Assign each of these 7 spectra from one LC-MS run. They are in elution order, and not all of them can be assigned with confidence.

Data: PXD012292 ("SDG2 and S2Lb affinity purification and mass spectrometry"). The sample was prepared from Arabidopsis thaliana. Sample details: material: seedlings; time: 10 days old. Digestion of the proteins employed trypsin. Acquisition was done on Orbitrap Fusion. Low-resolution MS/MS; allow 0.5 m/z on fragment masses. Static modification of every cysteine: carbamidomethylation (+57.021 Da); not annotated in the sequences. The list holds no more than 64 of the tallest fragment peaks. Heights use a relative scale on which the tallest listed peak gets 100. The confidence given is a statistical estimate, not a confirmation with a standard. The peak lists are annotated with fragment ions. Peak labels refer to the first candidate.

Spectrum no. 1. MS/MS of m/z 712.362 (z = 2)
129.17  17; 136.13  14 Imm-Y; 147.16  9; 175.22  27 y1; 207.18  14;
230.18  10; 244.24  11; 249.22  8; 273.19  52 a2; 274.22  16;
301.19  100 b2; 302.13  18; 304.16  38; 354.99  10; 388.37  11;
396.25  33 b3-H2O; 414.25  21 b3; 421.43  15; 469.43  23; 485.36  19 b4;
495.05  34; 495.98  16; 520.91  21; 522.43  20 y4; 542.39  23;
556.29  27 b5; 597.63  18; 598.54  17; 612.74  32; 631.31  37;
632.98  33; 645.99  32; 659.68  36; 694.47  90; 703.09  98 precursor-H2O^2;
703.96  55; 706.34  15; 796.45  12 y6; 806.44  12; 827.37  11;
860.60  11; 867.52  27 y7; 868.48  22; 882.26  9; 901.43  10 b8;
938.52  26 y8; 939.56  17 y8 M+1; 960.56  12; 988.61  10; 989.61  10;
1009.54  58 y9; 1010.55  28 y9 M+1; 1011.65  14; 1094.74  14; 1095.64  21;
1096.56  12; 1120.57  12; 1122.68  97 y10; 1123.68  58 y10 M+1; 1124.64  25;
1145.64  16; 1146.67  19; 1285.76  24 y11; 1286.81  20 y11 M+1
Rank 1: HYLAAACNPHIR picked at isotope +1 (confident, 99%)
Modifications: only the fixed ones
Neutral mass: 1422.709 Da (M+1 peak)

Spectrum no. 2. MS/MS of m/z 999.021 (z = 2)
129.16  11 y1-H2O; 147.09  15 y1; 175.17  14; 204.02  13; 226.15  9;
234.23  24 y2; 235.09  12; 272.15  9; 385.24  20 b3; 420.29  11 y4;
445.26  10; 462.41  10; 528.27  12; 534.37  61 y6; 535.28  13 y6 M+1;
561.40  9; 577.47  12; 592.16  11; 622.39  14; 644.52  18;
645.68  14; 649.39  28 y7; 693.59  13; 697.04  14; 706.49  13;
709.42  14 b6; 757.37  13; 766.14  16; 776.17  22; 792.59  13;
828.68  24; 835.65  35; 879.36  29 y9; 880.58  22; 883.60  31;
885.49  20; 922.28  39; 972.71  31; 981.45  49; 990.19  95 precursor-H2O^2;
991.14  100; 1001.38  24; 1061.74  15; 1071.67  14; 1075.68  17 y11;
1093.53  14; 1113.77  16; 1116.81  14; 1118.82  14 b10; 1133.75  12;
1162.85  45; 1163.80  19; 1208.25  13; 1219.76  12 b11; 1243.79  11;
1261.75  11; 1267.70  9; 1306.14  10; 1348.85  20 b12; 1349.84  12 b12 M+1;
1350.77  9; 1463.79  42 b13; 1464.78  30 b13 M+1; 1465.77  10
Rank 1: VERPQVVNPVTEN(deam)GGSVSK (confident, 98%)
Modifications: deamidation on N13
Neutral mass: 1996.027 Da

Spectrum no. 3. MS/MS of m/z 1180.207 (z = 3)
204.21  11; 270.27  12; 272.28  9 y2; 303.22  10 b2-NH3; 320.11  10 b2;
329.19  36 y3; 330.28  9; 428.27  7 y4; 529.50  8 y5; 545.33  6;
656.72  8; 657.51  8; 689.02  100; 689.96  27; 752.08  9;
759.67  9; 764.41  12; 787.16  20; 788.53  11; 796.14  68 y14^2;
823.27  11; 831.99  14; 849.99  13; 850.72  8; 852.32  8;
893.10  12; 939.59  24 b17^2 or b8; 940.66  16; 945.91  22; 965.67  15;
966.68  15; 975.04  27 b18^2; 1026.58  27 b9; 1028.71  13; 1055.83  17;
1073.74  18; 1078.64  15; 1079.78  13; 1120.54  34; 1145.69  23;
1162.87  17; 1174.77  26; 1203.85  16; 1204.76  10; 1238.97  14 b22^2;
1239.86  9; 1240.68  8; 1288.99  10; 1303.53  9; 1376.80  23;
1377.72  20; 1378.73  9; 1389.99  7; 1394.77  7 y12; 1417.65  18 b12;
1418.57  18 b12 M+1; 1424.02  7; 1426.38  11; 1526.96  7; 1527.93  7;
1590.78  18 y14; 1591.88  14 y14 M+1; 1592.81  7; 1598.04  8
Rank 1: YRPASSYNSPFFTTNSGAPVW(diox)NNNSSMTVGPR (doubtful, 20%); or YRPASSYNSPFFTTNSGAPVWNNNSSM(diox)TVGPR (doubtful, 15%)
Neutral mass: 3537.599 Da

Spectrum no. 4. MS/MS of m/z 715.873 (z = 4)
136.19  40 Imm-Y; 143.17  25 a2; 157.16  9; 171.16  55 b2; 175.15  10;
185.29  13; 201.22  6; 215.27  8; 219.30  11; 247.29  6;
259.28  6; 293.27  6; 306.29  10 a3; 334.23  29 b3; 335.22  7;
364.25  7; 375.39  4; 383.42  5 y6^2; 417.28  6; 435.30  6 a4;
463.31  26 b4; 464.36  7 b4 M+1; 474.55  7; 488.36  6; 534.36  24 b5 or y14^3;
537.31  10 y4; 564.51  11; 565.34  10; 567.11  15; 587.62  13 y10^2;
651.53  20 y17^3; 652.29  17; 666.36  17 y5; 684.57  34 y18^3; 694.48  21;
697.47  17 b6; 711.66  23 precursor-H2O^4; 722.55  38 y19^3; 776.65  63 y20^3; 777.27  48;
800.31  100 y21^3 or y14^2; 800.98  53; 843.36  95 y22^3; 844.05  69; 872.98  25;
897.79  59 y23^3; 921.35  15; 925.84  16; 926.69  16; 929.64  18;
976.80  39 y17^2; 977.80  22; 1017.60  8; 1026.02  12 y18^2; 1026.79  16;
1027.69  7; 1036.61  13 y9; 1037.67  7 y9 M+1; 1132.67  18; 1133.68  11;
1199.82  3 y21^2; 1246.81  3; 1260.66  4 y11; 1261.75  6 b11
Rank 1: (+26)-SGYEAYLVTHNLLISHAEAVEAYRK (leaning, 80%)
Neutral mass: 2859.463 Da

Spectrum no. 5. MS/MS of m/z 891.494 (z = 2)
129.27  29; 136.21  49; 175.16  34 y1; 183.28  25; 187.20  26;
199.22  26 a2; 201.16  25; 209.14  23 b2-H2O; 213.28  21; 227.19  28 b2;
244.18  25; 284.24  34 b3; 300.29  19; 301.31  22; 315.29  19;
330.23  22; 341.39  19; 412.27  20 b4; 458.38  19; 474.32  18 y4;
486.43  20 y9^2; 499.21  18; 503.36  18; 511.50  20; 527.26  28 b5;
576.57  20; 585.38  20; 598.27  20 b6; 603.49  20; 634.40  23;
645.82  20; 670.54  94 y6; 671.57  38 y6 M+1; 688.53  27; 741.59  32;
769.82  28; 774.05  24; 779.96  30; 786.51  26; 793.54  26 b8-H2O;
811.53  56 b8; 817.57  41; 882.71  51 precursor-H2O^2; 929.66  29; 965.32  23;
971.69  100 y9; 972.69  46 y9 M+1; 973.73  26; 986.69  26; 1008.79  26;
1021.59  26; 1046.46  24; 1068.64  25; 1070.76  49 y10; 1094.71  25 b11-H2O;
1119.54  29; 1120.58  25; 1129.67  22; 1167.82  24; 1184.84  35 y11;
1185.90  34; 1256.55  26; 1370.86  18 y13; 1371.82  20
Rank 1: (ac)-LAGQDANVTTVPVSVLR (fairly confident, 85%)
Modifications: acetylation on the N-terminus
Neutral mass: 1780.973 Da

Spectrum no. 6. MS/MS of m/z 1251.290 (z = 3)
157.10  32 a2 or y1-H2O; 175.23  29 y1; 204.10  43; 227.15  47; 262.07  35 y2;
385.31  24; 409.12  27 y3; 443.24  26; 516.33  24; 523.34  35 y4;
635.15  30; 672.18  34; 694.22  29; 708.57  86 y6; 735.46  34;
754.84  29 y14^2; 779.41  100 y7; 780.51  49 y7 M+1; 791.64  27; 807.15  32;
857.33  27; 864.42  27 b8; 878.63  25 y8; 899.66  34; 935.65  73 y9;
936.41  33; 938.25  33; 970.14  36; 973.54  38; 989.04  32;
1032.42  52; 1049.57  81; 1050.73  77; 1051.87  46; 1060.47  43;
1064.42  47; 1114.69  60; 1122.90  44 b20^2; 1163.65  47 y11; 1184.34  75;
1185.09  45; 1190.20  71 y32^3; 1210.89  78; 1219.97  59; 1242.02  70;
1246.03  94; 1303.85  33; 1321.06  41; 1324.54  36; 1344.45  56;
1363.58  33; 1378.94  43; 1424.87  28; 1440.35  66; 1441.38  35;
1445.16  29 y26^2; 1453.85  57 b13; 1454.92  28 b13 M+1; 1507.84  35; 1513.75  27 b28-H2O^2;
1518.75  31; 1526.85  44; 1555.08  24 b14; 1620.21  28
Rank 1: AIPEPSRLESFLITNQVSNFCGQIN(deam)GVAGQNFSR (tentative, 40%); or AIPEPSRLESFLITN(deam)QVSNFCGQINGVAGQNFSR (doubtful, 15%); or AIPEPSRLESFLITNQ(deam)VSNFCGQINGVAGQNFSR (doubtful, 5%); or AIPEPSRLESFLITNQVSN(deam)FCGQINGVAGQNFSR (doubtful, 5%)
Neutral mass: 3750.848 Da

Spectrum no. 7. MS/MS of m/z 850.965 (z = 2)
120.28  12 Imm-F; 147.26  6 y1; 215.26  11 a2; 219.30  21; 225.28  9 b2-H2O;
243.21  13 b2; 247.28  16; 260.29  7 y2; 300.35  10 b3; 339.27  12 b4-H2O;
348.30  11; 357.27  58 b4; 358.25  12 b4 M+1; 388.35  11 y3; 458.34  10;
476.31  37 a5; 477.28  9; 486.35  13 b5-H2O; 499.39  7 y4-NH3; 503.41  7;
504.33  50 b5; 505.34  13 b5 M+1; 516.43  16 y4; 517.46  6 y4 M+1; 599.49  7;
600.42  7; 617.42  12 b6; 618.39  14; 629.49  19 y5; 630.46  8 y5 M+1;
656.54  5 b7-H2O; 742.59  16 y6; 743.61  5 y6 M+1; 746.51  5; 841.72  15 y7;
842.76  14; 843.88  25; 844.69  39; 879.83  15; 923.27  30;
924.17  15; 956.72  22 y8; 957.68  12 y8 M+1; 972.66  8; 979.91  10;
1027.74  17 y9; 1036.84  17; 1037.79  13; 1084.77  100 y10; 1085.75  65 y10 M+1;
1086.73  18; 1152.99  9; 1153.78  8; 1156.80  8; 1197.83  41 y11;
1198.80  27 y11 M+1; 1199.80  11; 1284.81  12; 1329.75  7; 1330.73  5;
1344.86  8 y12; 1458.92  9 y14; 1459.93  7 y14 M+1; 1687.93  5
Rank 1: (ac)-AEGGFLGADVILQQLK (leaning, 80%)
Neutral mass: 1699.915 Da